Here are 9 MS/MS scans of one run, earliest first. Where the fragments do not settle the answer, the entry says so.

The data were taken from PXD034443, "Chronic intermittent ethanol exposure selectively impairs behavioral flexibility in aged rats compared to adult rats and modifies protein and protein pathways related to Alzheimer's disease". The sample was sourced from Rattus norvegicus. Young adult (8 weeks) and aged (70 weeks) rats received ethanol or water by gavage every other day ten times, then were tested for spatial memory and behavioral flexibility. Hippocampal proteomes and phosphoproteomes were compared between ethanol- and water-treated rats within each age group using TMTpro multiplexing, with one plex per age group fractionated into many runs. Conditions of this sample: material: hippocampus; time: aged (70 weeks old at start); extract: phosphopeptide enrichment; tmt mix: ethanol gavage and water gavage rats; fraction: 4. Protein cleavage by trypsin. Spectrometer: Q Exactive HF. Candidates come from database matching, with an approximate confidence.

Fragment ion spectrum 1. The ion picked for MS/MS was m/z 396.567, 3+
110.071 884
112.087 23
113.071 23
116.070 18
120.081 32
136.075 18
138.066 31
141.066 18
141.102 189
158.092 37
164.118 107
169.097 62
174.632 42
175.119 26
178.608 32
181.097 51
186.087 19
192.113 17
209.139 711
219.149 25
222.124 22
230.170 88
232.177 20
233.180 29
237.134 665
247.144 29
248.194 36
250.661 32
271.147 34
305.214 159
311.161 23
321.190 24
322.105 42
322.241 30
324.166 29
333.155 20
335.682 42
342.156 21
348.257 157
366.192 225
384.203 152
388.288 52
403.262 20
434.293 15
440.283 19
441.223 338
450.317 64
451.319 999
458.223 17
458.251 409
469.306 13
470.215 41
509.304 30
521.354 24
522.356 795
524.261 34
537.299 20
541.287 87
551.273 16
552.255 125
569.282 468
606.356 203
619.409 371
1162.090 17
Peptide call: HVFGQPAK(+304.21) (prob. 0.99)
Marked peaks:
110.071 imm H
120.081 imm F
141.102 int. PA-CO
158.092 int. GQ-CO
169.097 int. PA
186.087 int. GQ
209.139 a(2)
219.149 int. VF-CO
237.134 b(2)
247.144 int. VF
305.214 whole tag
333.155 int. FGQ
366.192 b(3)-H2O
384.203 b(3)
434.293 y(1)-NH3
441.223 b(4)
451.319 y(1)
522.356 y(2)
541.287 a(5)
551.273 b(5)-H2O
552.255 b(5)-NH3
569.282 b(5)
619.409 y(3)

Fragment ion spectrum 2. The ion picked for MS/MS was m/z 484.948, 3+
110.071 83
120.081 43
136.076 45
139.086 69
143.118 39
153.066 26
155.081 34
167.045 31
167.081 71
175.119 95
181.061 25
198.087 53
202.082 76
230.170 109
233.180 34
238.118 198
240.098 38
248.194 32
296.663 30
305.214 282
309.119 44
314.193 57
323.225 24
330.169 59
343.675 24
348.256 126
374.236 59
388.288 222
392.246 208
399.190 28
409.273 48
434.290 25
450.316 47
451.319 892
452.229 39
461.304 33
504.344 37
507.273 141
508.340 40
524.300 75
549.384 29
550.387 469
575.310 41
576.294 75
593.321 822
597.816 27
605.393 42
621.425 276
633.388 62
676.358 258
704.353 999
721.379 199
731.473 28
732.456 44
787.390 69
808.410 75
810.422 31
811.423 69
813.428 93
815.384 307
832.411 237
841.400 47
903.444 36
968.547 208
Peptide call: (+304.21)-SDS(-18.01)QQAVK(+304.21) (prob. 0.90)
Marked peaks:
198.087 int. S(-18.01)Q
305.214 whole tag
392.246 b(1)
434.290 y(1)-NH3
451.319 y(1)
507.273 b(2)
550.387 y(2)
576.294 b(3)
621.425 y(3)
676.358 a(4)
704.353 b(4)
731.473 y(4)-H2O
732.456 y(4)-NH3
815.384 b(5)-NH3
832.411 b(5)
903.444 b(6)

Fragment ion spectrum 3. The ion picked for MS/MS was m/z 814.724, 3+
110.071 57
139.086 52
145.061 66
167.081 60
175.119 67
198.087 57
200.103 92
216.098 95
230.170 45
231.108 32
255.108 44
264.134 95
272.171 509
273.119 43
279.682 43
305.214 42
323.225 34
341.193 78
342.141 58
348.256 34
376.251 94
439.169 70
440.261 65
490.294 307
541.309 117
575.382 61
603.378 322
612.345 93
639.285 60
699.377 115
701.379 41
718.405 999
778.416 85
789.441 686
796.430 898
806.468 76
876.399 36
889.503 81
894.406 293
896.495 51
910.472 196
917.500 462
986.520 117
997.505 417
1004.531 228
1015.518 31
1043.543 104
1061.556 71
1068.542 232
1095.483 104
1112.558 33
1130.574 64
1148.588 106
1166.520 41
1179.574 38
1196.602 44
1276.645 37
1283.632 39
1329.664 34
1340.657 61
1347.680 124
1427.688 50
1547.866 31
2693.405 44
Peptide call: (+304.21)-ANIDAQSGSQASNPSATVS(+79.97)PR (prob. 0.99)
Marked peaks:
145.061 int. SG
175.119 y(1)
198.087 int. QS-H2O
200.103 int. AQ
216.098 int. QS
255.108 int. QSG-H2O
272.171 y(2)
273.119 int. QSG
305.214 whole tag
341.193 y(3)-H3PO4
348.256 a(1)
376.251 b(1)
439.169 y(3)
440.261 y(4)-H3PO4
490.294 b(2)
541.309 y(5)-H3PO4
575.382 a(3)
603.378 b(3)
612.345 y(6)-H3PO4
639.285 y(5)
699.377 y(7)-H3PO4
701.379 b(4)-NH3
718.405 b(4)
789.441 b(5)
796.430 y(8)-H3PO4
876.399 y(8)-H2O
889.503 a(6)
894.406 y(8)
910.472 y(9)-H3PO4
917.500 b(6)
986.520 b(7)-H2O
997.505 y(10)-H3PO4
1004.531 b(7)
1043.543 b(8)-H2O
1061.556 b(8)
1068.542 y(11)-H3PO4
1095.483 y(10)
1130.574 b(9)-H2O
1148.588 b(9)
1166.520 y(11)
1196.602 y(12)-H3PO4
1276.645 b(10)
1283.632 y(13)-H3PO4
1329.664 b(11)-H2O
1340.657 y(14)-H3PO4
1347.680 b(11)
1427.688 y(15)-H3PO4

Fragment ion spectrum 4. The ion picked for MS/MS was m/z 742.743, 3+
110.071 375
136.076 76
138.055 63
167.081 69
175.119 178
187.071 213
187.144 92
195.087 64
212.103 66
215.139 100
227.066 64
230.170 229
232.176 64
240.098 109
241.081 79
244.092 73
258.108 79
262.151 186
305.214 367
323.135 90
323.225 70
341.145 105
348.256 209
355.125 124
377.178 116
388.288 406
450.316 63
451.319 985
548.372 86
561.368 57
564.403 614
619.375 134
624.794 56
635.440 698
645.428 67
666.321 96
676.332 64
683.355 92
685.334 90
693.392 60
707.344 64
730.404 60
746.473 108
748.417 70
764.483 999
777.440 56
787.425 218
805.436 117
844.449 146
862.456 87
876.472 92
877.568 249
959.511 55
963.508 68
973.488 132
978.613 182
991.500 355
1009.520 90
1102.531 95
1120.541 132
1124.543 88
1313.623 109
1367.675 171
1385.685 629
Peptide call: EDQK(+304.21)GEEQTIEALK(+304.21) (prob. 0.98)
Marked peaks:
187.071 int. GE
187.144 int. TI-CO
215.139 int. TI
227.066 b(2)-H2O
240.098 int. EQ-H2O
244.092 int. DQ
258.108 int. EQ
305.214 whole tag
355.125 b(3)-H2O
451.319 y(1)
561.368 int. QK(+304.21)
564.403 y(2)
619.375 int. K(+304.21)GE
635.440 y(3)
666.321 b(9)-H2O²⁺
746.473 y(4)-H2O
748.417 int. K(+304.21)GEE
764.483 y(4)
777.440 a(4)
787.425 b(4)-H2O
805.436 b(4)
844.449 b(5)-H2O
862.456 b(5)
877.568 y(5)
963.508 a(6)
973.488 b(6)-H2O
978.613 y(6)
991.500 b(6)
1102.531 b(7)-H2O
1120.541 b(7)

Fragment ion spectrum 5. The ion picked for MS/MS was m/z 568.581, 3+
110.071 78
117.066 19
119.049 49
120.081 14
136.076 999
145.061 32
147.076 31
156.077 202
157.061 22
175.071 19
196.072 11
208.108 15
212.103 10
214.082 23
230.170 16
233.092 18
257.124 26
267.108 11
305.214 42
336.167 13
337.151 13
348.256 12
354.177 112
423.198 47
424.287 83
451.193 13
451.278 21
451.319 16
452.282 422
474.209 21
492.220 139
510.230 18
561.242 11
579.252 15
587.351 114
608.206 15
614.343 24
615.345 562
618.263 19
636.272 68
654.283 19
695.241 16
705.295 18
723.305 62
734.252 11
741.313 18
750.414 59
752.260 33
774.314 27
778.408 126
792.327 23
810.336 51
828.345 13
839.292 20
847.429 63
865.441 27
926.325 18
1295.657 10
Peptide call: (+304.21)-FYYSSGSSS(+79.97)PTH (prob. 0.95)
Marked peaks:
110.071 imm H
117.066 int. SG-CO
120.081 imm F
136.076 imm Y
145.061 int. SG
147.076 int. SS-CO
156.077 y(1)
157.061 int. SS-H2O
175.071 int. SS
212.103 y(4)-H3PO4²⁺
257.124 y(2)
305.214 whole tag
336.167 y(3)-H2O
354.177 y(3)
423.198 y(4)-H3PO4
424.287 a(1)
452.282 b(1)
510.230 y(5)-H3PO4
587.351 a(2)
608.206 y(5)
615.345 b(2)
654.283 y(7)-H3PO4
695.241 y(6)
734.252 y(7)-H2O
741.313 y(8)-H3PO4
750.414 a(3)
752.260 y(7)
778.408 b(3)
828.345 y(9)-H3PO4
839.292 y(8)
847.429 b(4)-H2O
865.441 b(4)
926.325 y(9)

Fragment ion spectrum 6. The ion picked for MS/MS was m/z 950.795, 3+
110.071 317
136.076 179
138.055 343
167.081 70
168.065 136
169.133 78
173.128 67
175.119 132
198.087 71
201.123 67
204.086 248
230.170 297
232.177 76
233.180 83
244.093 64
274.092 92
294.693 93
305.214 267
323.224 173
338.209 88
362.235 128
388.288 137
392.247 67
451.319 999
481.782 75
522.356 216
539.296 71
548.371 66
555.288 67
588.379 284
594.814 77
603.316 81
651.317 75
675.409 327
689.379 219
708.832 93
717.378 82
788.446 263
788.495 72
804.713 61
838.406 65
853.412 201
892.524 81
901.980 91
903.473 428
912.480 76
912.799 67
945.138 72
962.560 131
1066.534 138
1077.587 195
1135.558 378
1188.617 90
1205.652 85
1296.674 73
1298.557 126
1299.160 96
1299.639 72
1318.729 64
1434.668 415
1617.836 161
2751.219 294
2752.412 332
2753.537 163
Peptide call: (+304.21)-GPTEVDYS(+79.97)PSDIQDSSLSHK(+304.21) (prob. 0.95)
Marked peaks:
110.071 imm H
136.076 imm Y
173.128 int. SL-CO
201.123 int. SL
244.093 int. QD
294.693 y(2)²⁺
305.214 whole tag
338.209 y(3)²⁺
362.235 b(1)
451.319 y(1)
481.782 y(6)²⁺
539.296 y(7)²⁺
588.379 y(2)
594.814 y(8)-NH3²⁺
675.409 y(3)
689.379 b(4)
717.378 y(10)²⁺
788.446 b(5)
788.495 y(4)
903.473 b(6)
962.560 y(6)
1066.534 b(7)
1077.587 y(7)
1135.558 b(8)-H3PO4
1188.617 y(8)-NH3
1205.652 y(8)
1318.729 y(9)
1434.668 b(11)-H3PO4
1617.836 y(12)

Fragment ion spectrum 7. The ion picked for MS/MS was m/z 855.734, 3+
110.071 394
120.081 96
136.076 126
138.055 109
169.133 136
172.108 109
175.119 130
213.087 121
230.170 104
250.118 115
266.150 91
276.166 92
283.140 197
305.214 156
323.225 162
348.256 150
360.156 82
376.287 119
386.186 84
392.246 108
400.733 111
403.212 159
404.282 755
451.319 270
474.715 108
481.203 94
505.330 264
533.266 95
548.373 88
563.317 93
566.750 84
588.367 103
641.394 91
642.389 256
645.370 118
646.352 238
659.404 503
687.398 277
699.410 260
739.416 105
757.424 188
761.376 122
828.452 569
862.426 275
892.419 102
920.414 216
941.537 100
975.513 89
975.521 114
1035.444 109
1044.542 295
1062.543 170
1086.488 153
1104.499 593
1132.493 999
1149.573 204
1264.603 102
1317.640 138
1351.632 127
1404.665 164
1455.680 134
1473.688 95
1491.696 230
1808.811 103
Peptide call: (+304.21)-SLHGEFS(+79.97)ASDSSLTDIQETR via the M+1 peak (prob. 0.98)
Marked peaks:
110.071 imm H
120.081 imm F
175.119 y(1)
276.166 y(2)
305.214 whole tag
392.246 b(1)
505.330 b(2)
533.266 y(4)
642.389 b(3)
646.352 y(5)
699.410 b(4)
761.376 y(6)
828.452 b(5)
862.426 y(7)
975.513 y(8)
975.521 b(6)
1044.542 b(7)-H3PO4
1062.543 y(9)
1149.573 y(10)
1264.603 y(11)
1317.640 b(10)-H3PO4
1351.632 y(12)
1404.665 b(11)-H3PO4
1491.696 b(12)-H3PO4

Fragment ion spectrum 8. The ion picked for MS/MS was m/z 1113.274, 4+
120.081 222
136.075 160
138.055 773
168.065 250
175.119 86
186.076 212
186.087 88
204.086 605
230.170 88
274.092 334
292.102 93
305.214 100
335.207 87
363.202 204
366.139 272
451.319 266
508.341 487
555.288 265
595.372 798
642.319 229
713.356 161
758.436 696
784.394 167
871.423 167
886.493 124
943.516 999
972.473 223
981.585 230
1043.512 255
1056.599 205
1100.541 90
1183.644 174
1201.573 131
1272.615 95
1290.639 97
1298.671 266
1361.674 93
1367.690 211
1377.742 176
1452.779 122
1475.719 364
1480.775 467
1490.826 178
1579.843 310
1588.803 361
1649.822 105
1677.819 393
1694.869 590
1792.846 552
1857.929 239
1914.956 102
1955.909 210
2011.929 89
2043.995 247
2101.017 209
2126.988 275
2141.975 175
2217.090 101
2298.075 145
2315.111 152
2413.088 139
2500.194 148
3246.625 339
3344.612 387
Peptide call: (+304.21)-K(+304.21)EDSDDS(+79.97)LVDYGEGVNGQFNEDGSFIGQYSGK(+304.21) via the M+1 peak (prob. 0.99)
Marked peaks:
120.081 imm F
136.075 imm Y
186.087 int. GQ
305.214 whole tag
451.319 y(1)
508.341 y(2)
595.372 y(3)
758.436 y(4)
886.493 y(5)
943.516 y(6)
981.585 b(3)
1056.599 y(7)
1100.541 b(15)-H3PO4²⁺
1183.644 b(5)
1298.671 b(6)
1367.690 b(7)-H3PO4
1480.775 b(8)-H3PO4
1579.843 b(9)-H3PO4
1649.822 a(9)
1677.819 b(9)
1694.869 b(10)-H3PO4
1792.846 b(10)
1857.929 b(11)-H3PO4
1914.956 b(12)-H3PO4
1955.909 b(11)
2043.995 b(13)-H3PO4
2101.017 b(14)-H3PO4
2141.975 b(13)
2298.075 b(15)

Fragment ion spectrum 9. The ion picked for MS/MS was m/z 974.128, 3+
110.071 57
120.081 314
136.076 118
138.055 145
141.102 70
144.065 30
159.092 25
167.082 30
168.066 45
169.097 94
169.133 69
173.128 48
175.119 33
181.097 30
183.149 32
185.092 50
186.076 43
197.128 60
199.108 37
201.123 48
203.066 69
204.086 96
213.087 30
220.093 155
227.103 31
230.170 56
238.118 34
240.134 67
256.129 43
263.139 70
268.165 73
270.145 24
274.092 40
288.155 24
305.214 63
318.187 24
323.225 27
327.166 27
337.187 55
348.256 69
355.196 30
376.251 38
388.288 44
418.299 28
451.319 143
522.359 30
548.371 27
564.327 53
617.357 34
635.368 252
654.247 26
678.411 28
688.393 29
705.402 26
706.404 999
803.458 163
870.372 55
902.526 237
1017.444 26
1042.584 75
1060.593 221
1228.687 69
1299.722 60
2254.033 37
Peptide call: (+304.21)-ASTAAPVASPAAPS(+79.97)PGSSGGGGFFSSLSN (prob. 0.35); (+304.21)-ASTAAPVASPAAPSPGSSGGGGFFS(+79.97)SLSN (prob. 0.20); (+304.21)-ASTAAPVASPAAPSPGSSGGGGFFSS(+79.97)LSN (prob. 0.10); (+304.21)-ASTAAPVASPAAPSPGSS(+79.97)GGGGFFSSLSN (prob. 0.10)
Too few site-determining ions to place the modification firmly.
Marked peaks (first sequence):
120.081 imm F
141.102 int. AP-CO
167.082 int. SP-H2O
169.097 int. AP
169.133 int. PV-CO
173.128 int. SL-CO
185.092 int. SP
197.128 int. PV
201.123 int. SL
203.066 y(2)-NH3
220.093 y(2)
238.118 int. ASP-H2O
240.134 int. AAP
256.129 int. ASP
268.165 int. APV
270.145 int. SSL-H2O
288.155 int. SSL
305.214 whole tag
327.166 int. ASPA
337.187 int. PAAP
348.256 a(1)
355.196 int. PVAS
376.251 b(1)
564.327 b(3)
617.357 b(4)-H2O
635.368 b(4)
678.411 a(5)
688.393 b(5)-H2O
706.404 b(5)
803.458 b(6)
902.526 b(7)
1042.584 b(9)-H2O
1060.593 b(9)
1228.687 b(11)
1299.722 b(12)